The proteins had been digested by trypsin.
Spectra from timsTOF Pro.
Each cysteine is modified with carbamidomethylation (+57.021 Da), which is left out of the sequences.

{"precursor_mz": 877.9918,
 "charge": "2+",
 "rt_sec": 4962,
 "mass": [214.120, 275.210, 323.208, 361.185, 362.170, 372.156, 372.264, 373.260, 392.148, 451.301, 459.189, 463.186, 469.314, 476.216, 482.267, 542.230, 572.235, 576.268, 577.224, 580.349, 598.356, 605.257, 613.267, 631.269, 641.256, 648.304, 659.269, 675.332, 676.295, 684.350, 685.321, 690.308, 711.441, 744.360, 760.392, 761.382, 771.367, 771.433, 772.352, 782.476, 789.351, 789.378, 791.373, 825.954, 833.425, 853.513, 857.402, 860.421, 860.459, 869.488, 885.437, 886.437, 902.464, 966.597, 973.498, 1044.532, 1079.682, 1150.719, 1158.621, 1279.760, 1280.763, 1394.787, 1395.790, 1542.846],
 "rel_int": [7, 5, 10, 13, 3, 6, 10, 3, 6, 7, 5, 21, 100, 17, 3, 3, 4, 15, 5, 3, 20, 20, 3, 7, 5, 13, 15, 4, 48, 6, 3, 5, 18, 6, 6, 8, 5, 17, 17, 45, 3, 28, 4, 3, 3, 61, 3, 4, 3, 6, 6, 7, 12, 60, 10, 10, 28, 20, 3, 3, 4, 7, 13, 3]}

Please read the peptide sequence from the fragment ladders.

The precursor m/z of 877.9918 at charge 2+ translates to a neutral mass of 1753.969 Da.

y ions, from the C-terminus, starting at water plus a proton (19.018):
y2 275.210: +256.192 = tentatively K + K
y3 372.264: +97.054 = P
y4 469.314: +97.050 = P
y5 598.356: +129.042 = E
y6 711.441: +113.085 = L/I
y7 782.476: +71.035 = A
y8 853.513: +71.037 = A
y9 966.597: +113.084 = L/I
y10 1079.682: +113.085 = L/I
y11 1150.719: +71.037 = A
y12 1279.760: +129.041 = E
y13 1394.787: +115.027 = D
Mass difference, last y ion to MH+: 360.19 = unidentified residues

Series: b; read from: N-terminus; start: a proton (1.007):
b2 214.120: +213.113 = possibly G + R, or N + V (order not shown)
b3 361.185: +147.065 = F
b4 476.216: +115.031 = D
b5 605.257: +129.041 = E
b6 676.295: +71.038 = A
b7 789.378: +113.083 = L/I
b8 902.464: +113.086 = L/I
b9 973.498: +71.034 = A
b10 1044.532: +71.034 = A

That gives <gap 213.113>FDEALLAALEPP<gap 256.192>; these steps do not settle the rest. I and L are not distinguished.

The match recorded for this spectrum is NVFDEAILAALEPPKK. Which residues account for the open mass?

- NV: calculated 213.111, observed 213.113
- KK: calculated 256.190, observed 256.192
Whole peptide: calculated 1753.961 Da, measured 1753.969.

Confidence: 0.99
Peak identities:
275.210: y2
372.264: y3
469.314: y4
598.356: y5
711.441: y6
782.476: y7
853.513: y8
966.597: y9
1079.682: y10
1150.719: y11
1279.760: y12
1394.787: y13
771.433: y14²⁺
214.120: b2
361.185: b3
476.216: b4
605.257: b5
676.295: b6
789.378: b7
902.464: b8
973.498: b9
1044.532: b10
451.301: y4-H2O
580.349: y5-H2O
459.189: b4-NH3
659.269: b6-NH3
771.367: b7-H2O
772.352: b7-NH3
885.437: b8-NH3
761.382: a7
323.208: int. PPK
362.170: int. VFD
392.148: int. FDE
463.186: int. FDEA
886.437: b8-NH3+i
1280.763: y12+i